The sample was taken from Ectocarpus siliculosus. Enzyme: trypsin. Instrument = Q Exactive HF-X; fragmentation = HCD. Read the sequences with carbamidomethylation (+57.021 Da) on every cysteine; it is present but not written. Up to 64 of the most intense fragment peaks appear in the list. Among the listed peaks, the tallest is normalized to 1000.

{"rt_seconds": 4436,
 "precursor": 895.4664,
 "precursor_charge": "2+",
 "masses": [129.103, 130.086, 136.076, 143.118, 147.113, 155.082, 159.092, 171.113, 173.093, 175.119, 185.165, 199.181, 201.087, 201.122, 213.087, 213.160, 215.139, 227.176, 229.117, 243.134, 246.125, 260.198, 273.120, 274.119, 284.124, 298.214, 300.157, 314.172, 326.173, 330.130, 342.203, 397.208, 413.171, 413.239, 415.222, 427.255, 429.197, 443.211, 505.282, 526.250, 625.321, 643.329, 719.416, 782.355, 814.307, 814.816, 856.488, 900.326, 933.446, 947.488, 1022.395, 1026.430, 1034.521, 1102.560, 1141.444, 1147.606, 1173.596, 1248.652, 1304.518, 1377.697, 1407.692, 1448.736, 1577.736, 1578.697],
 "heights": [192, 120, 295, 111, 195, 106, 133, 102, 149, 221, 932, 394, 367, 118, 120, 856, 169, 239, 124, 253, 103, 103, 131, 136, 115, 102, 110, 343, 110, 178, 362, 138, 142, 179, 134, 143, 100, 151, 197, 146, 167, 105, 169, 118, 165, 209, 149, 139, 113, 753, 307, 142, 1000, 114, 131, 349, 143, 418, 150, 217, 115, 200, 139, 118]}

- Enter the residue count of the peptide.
  16 amino acid residues.

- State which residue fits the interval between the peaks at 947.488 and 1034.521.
  The two peaks differ by 87.033; this matches serine (S), residue mass 87.032.

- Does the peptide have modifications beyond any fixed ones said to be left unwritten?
  Yes, specifically oxidation on M14.

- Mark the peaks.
  129.103 is y1-H2O+, 130.086 is y1-NH3+, 147.113 is y1+, 173.093 is EA-CO internal, 185.165 is a2+, 201.087 is EA internal, 201.122 is LS internal, 213.087 is PD internal, 213.160 is b2+, 215.139 is TL internal, 243.134 is LE internal, 260.198 is y2+, 314.172 is LEA internal, 330.130 is EAE internal, 342.203 is b3+, 413.239 is b4+, 415.222 is AETL internal, 625.321 is b6-H2O+, 643.329 is b6+, 947.488 is y8+, 1034.521 is y9+, 1147.606 is y10+, 1248.652 is y11+, 1377.697 is y12+, 1448.736 is y13+

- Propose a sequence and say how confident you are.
  VLEAETLSPDTLNM[Oxidation]LK (highly likely); else VLEAETLSP[Oxidation]DTLNMLK (less likely)